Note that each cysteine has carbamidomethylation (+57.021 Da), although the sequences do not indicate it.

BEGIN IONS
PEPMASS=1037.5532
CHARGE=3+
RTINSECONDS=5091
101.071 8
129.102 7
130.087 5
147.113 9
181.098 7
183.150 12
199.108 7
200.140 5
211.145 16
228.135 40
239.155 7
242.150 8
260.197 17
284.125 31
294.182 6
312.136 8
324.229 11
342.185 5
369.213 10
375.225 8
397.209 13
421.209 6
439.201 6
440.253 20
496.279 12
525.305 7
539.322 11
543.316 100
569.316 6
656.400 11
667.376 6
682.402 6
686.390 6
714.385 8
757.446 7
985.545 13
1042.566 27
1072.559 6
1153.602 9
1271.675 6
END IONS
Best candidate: INMPLLGDAFPTLQVQTTQGPMTLPADLK
Reliability: high, 90%
PTMs: none; Molecular formula: C139H228N34O42S2; Intensity explained: 90%; Bond coverage: 13 of 28; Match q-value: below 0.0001; Observed mass: 3109.638 Da; Residues whose order the peaks leave open: I1-N2, M3-L5, G7-F10, P11-T17, T18-Q19, P21-M22, P25-A26
Annotation:
543.316	y5
228.135	b2
284.125	int PAD
1042.566	y10
440.253	int PTLQ
260.197	y2
211.145	int PL
397.209	int LPAD
985.545	y9
496.279	int PLLGD
183.150	int PL-CO
324.229	int PLL
656.400	y6
539.322	int PTLQV
147.113	y1
1153.602	y11-NH3
375.225	y3
242.150	int LQ
101.071	Q immonium
129.102	y1-H2O
199.108	int PT
757.446	y7
181.098	int PT-H2O
525.305	y5-H2O
1072.559	b10
569.316	b5
667.376	int PTLQVQ
682.402	b6
439.201	b4-NH3
1271.675	y12
342.185	int MPL
200.140	a2
130.087	y1-NH3

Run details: Peptides were generated by digestion with trypsin. The instrument was Q Exactive.